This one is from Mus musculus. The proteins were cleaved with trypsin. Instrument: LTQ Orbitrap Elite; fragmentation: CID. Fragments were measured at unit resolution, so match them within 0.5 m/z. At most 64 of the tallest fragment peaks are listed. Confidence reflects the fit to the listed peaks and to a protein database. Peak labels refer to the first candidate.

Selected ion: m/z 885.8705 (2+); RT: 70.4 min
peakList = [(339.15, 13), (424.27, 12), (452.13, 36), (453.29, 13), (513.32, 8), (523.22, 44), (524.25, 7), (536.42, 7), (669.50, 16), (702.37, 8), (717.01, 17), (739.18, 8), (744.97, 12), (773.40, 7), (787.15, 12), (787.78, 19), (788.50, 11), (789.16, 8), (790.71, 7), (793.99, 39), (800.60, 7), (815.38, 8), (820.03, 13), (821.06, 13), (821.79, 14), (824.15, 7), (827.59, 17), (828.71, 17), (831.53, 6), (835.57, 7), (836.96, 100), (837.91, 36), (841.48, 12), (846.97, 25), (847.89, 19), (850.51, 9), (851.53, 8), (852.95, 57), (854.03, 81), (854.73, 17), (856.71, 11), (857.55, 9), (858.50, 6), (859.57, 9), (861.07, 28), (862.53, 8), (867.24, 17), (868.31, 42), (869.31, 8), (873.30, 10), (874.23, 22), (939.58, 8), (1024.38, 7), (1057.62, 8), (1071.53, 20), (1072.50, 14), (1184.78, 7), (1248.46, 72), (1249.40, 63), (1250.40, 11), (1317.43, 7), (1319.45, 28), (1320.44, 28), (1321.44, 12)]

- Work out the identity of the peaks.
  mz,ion
739.18,y5+
1248.46,y10+
1319.45,y11+
717.01,y12++
773.40,y13++
339.15,b3+
452.13,b4+
523.22,b5+
862.53,b8+
424.27,a4+
836.96,precursor-H3PO4++
453.29,b4+ iso1
524.25,b5+ iso1
1249.40,y10+ iso1
1320.44,y11+ iso1

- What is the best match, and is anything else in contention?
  {"(-17.03)-QNLLAPQNAVS(+79.97)S(+79.97)EEK": "99%"}

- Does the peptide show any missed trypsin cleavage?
  None present.

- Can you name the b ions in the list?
  b3, b4, b5 and b8.

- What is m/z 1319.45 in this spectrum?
  m/z 1319.45, ion y11+, the last 11 residues (APQNAVSSEEK), charge 1+.